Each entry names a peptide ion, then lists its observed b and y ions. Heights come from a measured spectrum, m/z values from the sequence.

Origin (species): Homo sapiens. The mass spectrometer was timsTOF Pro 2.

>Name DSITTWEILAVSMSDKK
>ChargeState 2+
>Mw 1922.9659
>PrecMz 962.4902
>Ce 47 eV
316.1503 (946) b3; 390.2347 (655) y3; 417.1980 (807) b4; 477.2667 (959) y4; 518.2457 (800) b5; 608.3073 (919) y5; 695.3392 (549) y6; 704.3250 (602) b6;
794.4077 (79) y7; 833.3676 (715) b7; 865.4448 (609) y8; 946.4517 (728) b8; 978.5289 (648) y9; 1059.5356 (780) b9; 1091.6129 (708) y10; 1130.5729 (615) b10;
1220.6555 (450) y11; 1229.6412 (304) b11; 1406.7349 (999) y12; 1507.7825 (596) y13

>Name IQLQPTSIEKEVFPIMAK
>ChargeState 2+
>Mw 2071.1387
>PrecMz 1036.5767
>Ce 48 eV
483.2926 (504) b4; 559.3272 (907) y5; 580.3453 (825) b5; 1191.6442 (999) y10; 1304.7283 (972) y11; 1366.7577 (843) b12

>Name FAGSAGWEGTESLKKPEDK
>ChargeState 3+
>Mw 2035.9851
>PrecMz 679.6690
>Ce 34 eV
363.1663 (811) b4; 488.2351 (646) y4; 537.2955 (999) y9^2; 616.3301 (376) y5; 680.8514 (582) y12^2; 744.4250 (472) y6; 773.8910 (568) y13^2; 802.4017 (500) y14^2;
806.3468 (247) b8; 837.9203 (509) y15^2; 857.5091 (403) y7; 881.4363 (783) y16^2; 909.9471 (816) y17^2; 944.5411 (266) y8; 945.4656 (504) y18^2; 945.9471 (884) b18^2;
1073.5837 (623) y9; 1093.4585 (504) b11; 1231.6528 (362) y11; 1360.6954 (284) y12

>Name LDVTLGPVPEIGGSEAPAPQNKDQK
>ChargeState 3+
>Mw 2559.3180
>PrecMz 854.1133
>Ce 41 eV
229.1183 (454) b2; 328.1867 (384) b3; 429.2274 (277) y7^2; 429.2344 (460) b4; 513.2723 (142) y9^2; 542.3184 (321) b5; 599.3399 (460) b6; 613.3122 (132) y11^2;
795.4611 (463) b8; 857.4476 (350) y7; 883.4394 (397) y17^2; 981.5000 (999) y19^2; 1010.0107 (359) y20^2; 1025.5375 (249) y9; 1117.0765 (388) y22^2; 1225.6172 (407) y11;
1369.6707 (199) y13; 1426.6921 (170) y14; 1539.7761 (274) y15

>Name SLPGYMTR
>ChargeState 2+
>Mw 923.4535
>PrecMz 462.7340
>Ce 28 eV
407.2071 (549) y3; 570.2704 (360) y4; 627.2919 (999) y5; 724.3447 (839) y6; 837.4287 (378) y7

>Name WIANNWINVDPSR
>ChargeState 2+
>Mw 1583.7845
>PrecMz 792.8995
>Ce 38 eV
359.2037 (700) y3; 474.2307 (339) y4; 485.2507 (446) b4; 573.2991 (999) y5; 687.3420 (816) y6; 785.3729 (468) b6; 800.4261 (535) y7; 898.4570 (236) b7;
986.5054 (361) y8; 1100.5483 (223) y9; 1214.5913 (334) y10; 1226.5953 (424) b10; 1285.6284 (535) y11

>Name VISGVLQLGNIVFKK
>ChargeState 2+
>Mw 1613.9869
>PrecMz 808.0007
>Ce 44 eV
213.1598 (140) b2; 275.2078 (389) y2; 300.1918 (374) b3; 357.2133 (348) b4; 422.2762 (326) y3; 456.2816 (999) b5; 521.3446 (487) y4; 569.3657 (268) b6;
634.4286 (184) y5; 697.4243 (359) b7; 748.4716 (210) y6; 805.4930 (677) y7; 810.5084 (253) b8; 867.5298 (48) b9; 918.5771 (939) y8; 981.5728 (112) b10;
1046.6357 (236) y9; 1094.6569 (128) b11; 1159.7197 (324) y10; 1193.7252 (169) b12; 1258.7882 (203) y11; 1315.8097 (257) y12; 1402.8417 (309) y13

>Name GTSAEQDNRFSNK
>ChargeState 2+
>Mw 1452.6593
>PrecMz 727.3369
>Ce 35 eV
689.2737 (898) b7; 765.4002 (258) y6; 880.4271 (570) y7; 959.4177 (999) b9; 1008.4857 (913) y8

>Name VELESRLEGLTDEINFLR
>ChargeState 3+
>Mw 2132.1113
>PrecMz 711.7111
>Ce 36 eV
288.2030 (607) y2; 342.2024 (714) b3; 435.2714 (666) y3; 504.2614 (843) y8^2; 549.3143 (408) y4; 662.3984 (763) y5; 671.8461 (414) b12^2; 710.3776 (806) y12^2;
714.3781 (290) b6; 736.3674 (999) b13^2; 791.4410 (424) y6; 827.4622 (548) b7; 831.9441 (596) y14^2; 896.4654 (919) y15^2; 906.4680 (682) y7; 953.0074 (569) y16^2;
956.5048 (430) b8; 1007.5156 (542) y8; 1013.5262 (478) b9; 1017.5287 (403) y17^2; 1120.5997 (537) y9; 1126.6102 (311) b10; 1177.6212 (548) y10; 1227.6580 (628) b11;
1306.6637 (387) y11; 1342.6849 (387) b12

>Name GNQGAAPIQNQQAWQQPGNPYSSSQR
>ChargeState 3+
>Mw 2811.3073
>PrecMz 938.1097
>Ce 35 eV
303.1775 (705) y2; 390.2096 (406) y3; 412.6985 (700) y7^2; 428.1888 (89) b5; 499.2260 (999) b6; 546.7571 (968) y10^2; 564.2736 (624) y5; 610.7864 (433) y11^2;
674.8157 (731) y12^2; 709.3628 (682) b8; 767.8553 (504) y13^2; 803.3738 (490) y14^2; 824.3897 (558) y7; 837.4213 (419) b9; 867.4031 (424) y15^2; 931.4324 (687) y16^2;
938.4326 (504) y8; 951.4643 (419) b10; 988.4539 (518) y17^2; 995.4541 (459) y9; 1052.4832 (535) y18^2; 1079.5228 (263) b11; 1092.5068 (642) y10; 1157.5516 (606) y20^2;
1193.0702 (259) y21^2; 1207.5814 (107) b12; 1220.5654 (415) y11; 1257.0995 (526) y23^2; 1278.6185 (415) b13; 1348.6240 (410) y12; 1464.6979 (285) b14; 1592.7565 (705) b15;
1605.7405 (317) y14

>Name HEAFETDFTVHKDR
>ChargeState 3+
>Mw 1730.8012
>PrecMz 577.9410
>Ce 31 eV
267.1088 (566) b2; 418.2408 (999) y3; 451.7458 (602) y7^2; 485.2143 (502) b4; 489.2036 (351) b8^2; 555.2997 (716) y4; 559.7831 (666) y9^2; 654.3682 (479) y5;
697.8386 (196) y11^2; 715.3046 (511) b6; 733.3572 (497) y12^2; 755.4159 (579) y6; 779.3521 (557) b13^2; 797.8784 (557) y13^2; 830.3315 (679) b7; 902.4843 (356) y7;
977.4000 (306) b8; 1017.5112 (397) y8; 1078.4476 (219) b9; 1118.5590 (278) y9; 1247.6014 (516) y10